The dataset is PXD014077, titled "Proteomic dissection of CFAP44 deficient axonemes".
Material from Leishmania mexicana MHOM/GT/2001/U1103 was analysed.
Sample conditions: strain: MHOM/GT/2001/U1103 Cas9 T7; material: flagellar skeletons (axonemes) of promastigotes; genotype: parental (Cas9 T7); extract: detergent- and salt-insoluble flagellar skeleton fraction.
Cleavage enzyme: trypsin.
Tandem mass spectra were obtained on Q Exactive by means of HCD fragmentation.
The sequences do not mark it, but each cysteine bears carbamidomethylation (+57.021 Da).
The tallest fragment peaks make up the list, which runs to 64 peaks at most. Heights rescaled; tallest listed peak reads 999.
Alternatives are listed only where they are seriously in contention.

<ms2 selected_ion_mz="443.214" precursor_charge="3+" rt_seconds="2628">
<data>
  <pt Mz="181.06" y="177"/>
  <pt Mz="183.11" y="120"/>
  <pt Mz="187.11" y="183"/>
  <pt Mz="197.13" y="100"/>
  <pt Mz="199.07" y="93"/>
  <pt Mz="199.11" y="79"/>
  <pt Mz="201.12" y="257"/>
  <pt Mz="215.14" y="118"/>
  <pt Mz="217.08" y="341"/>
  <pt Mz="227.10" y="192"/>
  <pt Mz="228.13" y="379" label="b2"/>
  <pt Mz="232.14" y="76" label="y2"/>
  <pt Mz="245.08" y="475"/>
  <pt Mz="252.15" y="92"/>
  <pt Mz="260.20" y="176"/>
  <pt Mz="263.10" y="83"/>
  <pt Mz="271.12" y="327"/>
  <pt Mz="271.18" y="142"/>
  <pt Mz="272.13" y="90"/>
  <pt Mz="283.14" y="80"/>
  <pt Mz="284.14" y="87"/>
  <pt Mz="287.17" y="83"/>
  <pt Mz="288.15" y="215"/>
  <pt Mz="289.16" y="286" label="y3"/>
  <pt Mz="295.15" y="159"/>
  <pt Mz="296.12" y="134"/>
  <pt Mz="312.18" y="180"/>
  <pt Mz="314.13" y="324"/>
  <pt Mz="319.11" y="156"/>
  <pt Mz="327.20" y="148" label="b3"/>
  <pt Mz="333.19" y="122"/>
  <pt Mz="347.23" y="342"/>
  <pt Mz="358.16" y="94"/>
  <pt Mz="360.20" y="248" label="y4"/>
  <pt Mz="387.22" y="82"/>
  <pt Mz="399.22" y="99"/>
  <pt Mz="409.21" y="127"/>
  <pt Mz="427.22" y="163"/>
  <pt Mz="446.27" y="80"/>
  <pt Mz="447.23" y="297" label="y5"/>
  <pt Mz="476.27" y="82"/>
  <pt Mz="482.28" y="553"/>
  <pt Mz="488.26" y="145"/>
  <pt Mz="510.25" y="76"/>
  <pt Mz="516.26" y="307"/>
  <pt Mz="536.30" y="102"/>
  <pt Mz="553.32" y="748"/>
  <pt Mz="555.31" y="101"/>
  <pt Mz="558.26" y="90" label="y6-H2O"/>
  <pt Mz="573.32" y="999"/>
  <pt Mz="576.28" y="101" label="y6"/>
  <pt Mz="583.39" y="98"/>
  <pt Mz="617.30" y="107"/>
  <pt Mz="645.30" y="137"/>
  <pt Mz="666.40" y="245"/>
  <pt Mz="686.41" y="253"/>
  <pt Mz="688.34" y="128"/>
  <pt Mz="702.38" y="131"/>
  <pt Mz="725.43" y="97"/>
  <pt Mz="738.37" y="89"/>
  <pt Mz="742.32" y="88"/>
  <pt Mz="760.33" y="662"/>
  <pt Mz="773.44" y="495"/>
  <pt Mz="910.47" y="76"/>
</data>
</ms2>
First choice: INVYFDESAGGR
ID confidence: 0.90
Alternative assignments: none close
Modified residues: none
Molecular formula: C58H86N16O20
Explained intensity: 13%
Measured neutral mass: 1326.620 Da
Order taken from the database: I1-N2, Y4-D6, G11-R12